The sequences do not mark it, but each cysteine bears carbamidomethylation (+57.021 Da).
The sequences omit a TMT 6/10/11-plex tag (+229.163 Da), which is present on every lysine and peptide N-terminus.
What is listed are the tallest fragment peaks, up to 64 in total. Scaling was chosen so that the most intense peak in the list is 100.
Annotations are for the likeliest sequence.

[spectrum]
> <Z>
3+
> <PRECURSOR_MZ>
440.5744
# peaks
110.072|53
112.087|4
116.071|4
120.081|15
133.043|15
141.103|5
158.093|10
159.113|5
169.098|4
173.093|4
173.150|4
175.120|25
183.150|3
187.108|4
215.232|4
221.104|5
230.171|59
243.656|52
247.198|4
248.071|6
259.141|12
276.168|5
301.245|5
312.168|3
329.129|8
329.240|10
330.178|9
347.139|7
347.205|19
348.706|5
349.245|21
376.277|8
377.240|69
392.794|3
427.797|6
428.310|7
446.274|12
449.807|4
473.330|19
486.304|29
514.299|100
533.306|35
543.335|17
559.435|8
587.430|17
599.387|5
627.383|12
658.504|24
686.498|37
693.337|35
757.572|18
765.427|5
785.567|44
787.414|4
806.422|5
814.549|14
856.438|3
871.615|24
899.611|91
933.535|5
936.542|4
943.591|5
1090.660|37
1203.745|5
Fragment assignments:
y1: 175.120
y2: 276.168
y3: 347.205
y4: 446.274
y5: 533.306
y6: 693.337
y7: 806.422
b1: 377.240
b2: 514.299
b3: 627.383
b4: 787.414
y1-NH3: 158.093
y2-NH3: 259.141
y3-NH3: 330.178
b5-H2O: 856.438
a1: 349.245
a2: 486.304
a3: 599.387
internal SV-CO: 159.113
internal SV-H2O: 169.098
internal AT: 173.093
internal SV: 187.108
internal CS: 248.071
internal CSV-H2O: 329.129
internal CSV: 347.139
imm(H): 110.072
imm(R-NH3): 112.087
imm(F): 120.081
imm(C(cam)): 133.043
tag ion: 230.171
Candidates:
* FHLCSVATR, probability 0.99
Modified residues: only the fixed ones; Theoretical neutral mass: 1318.7019 Da; Mass error: -0.4 ppm; From protein: AP-2 complex subunit alpha-1 (AP2A1, O95782); Precursor neutral mass: 1318.701 Da

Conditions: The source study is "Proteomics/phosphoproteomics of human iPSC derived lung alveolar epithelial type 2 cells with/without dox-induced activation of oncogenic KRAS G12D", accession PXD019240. Source organism: Homo sapiens. Conditions of this sample: strain: iPSC line with NKX2-1 GFP and SFTPC tdTomato reporters; material: iPSC-derived alveolar epithelial type 2 cells; genotype: doxycycline-inducible KRAS G12D in AAVS1; extract: whole proteome; tmt mix: doxycycline vs vehicle. Digestion was done with trypsin. Acquired on Q Exactive HF-X. Peaks come from MaxQuant's processed lists, in which most multiply charged fragments are given as 1+.